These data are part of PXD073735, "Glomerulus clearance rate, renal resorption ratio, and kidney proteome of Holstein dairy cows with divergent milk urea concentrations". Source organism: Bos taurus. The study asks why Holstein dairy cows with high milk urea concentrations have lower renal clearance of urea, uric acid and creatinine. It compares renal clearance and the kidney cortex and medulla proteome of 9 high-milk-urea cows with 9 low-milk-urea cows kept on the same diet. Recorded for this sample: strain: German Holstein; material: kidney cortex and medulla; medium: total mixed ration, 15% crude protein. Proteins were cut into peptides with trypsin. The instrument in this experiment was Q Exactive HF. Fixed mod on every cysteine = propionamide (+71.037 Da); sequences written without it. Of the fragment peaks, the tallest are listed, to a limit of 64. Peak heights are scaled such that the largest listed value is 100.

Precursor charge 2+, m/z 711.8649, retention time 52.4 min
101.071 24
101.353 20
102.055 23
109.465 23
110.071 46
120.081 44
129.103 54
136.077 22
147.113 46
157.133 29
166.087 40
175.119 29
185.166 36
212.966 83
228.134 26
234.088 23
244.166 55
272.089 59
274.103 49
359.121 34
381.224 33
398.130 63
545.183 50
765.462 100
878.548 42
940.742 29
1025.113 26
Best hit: [Formyl]-NESGEISAIIHPK
Assignment confidence: 90%
Mods: formylation on the N-terminus
Formula: C61H99N17O22
Monoisotopic mass: 1421.7151 Da
Mass error: +0.1 ppm
Matched intensity: 59%
Bond coverage: 7 of 12
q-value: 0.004
Protein: Aspartoacylase (ASPA, P46446)
Position in protein: 234-246
Taxon: Bos taurus
Precursor neutral mass: 1421.715 Da
Stretches of unproven order: N1-E2, G4-E5, S7-I10
Peak assignments:
101.071 24 none
101.353 20 none
102.055 23 imm. E
109.465 23 none
110.071 46 imm. H
120.081 44 none
129.103 54 y1-H2O
136.077 22 none
147.113 46 y1
157.133 29 none
166.087 40 none
175.119 29 none
185.166 36 none
212.966 83 none
228.134 26 none
234.088 23 none
244.166 55 y2
272.089 59 b2
274.103 49 int ESG
359.121 34 b3
381.224 33 y3
398.130 63 b4-H2O
545.183 50 b5
765.462 100 y7
878.548 42 y8
940.742 29 none
1025.113 26 none